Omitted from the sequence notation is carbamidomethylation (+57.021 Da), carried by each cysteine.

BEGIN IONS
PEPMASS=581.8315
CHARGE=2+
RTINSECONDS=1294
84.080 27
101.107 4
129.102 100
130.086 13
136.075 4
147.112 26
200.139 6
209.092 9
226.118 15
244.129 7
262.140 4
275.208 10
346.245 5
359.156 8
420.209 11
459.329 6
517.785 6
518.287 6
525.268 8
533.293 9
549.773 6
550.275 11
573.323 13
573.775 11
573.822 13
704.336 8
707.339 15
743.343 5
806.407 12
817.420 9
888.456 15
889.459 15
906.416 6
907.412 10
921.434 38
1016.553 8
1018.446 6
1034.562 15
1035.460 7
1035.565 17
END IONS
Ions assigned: 147.112 y1, 275.208 y2, 346.245 y3, 459.329 y4, 1034.562 y10, 517.785 y10++, 704.336 b7, 817.420 b8, 888.456 b9, 1016.553 b10, 129.102 y1-H2O, 130.086 y1-NH3, 226.118 b3-NH3, 101.107 a1, 573.323 p-NH3++, 84.080 immonium K-NH3, 518.287 y10++ isotope, 573.822 p-NH3++ isotope, 889.459 b9 isotope, 1035.565 y10 isotope
Top candidate: KGGNFAELAKK
Conf.: 99%
Explained intensity: 63%
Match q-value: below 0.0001
Measured neutral mass: 1161.648 Da
Order taken from the database: G2-E7

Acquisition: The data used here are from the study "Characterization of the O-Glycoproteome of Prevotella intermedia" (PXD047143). Sample: Prevotella intermedia ATCC 25611 = DSM 20706. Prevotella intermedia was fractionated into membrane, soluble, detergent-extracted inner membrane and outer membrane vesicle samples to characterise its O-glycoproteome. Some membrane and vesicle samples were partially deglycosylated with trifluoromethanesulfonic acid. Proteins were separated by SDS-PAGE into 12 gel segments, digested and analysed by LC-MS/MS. The digesting enzyme was trypsin. Spectrometer: Orbitrap Fusion Lumos.